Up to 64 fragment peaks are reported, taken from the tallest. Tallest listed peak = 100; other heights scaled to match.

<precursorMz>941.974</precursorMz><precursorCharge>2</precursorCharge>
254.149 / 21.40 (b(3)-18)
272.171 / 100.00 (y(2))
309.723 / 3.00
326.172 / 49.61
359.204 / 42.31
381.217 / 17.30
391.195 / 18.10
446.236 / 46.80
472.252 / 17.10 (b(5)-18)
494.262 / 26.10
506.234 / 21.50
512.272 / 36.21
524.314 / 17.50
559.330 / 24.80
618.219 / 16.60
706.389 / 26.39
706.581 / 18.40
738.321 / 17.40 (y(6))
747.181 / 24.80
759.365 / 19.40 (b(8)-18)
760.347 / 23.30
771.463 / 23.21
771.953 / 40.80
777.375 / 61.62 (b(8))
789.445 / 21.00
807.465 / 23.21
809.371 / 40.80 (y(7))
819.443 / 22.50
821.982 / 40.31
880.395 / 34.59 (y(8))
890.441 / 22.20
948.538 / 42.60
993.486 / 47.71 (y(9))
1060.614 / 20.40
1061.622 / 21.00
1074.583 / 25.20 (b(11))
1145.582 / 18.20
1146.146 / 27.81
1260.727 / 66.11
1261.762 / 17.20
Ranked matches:
1. ATVFATDAILAALMC(triox)APR | outside chance, 30%

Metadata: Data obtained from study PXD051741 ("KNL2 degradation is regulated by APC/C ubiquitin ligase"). The sample under study is from Arabidopsis thaliana. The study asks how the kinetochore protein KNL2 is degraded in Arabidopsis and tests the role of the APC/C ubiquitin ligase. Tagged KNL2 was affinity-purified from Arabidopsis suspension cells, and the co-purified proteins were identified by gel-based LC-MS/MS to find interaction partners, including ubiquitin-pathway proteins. Conditions of this sample: extract: IgG bead affinity purification, in-gel tryptic digest. The enzyme used for digestion was trypsin. The instrument used was maXis.